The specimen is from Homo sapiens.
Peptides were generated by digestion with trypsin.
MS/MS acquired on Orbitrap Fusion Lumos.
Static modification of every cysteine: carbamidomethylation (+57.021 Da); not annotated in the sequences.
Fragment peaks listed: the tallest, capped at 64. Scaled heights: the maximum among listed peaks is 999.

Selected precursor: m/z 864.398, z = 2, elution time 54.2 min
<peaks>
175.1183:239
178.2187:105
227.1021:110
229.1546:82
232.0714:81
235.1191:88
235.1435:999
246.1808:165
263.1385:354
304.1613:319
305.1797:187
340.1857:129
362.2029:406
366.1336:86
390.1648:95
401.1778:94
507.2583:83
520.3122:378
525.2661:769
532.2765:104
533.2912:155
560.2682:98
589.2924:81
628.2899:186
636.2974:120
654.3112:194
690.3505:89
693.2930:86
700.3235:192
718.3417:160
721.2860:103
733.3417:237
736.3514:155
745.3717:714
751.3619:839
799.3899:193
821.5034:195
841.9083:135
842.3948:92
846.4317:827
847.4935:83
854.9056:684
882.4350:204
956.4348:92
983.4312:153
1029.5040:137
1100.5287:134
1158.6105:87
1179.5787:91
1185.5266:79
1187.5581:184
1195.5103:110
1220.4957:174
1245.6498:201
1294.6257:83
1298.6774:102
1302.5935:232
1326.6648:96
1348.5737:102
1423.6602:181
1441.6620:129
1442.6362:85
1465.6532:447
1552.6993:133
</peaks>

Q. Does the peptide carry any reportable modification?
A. Negative.

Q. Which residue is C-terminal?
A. Valine, written V.

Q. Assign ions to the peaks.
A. 246.1808 (y(2)), 533.2912 (y(5)), 745.3717 (y(7)), 882.4350 (y(8)), 1029.5040 (y(9)), 1100.5287 (y(10)), 1187.5581 (y(11)), 1302.5935 (y(12)), 1465.6532 (y(13)), 733.3417 (y(13)^2), 263.1385 (b(2)), 983.4312 (b(8)), 1195.5103 (b(10)), 229.1546 (y(2)-17), 235.1435 (a(2)), 628.2899 (int(PDTGEK))

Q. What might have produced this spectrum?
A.
1) YVYDSAFHPDTGEKV (prob. 0.99)

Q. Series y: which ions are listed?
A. y2, y5, y7, y8, y9, y10, y11, y12 and y13.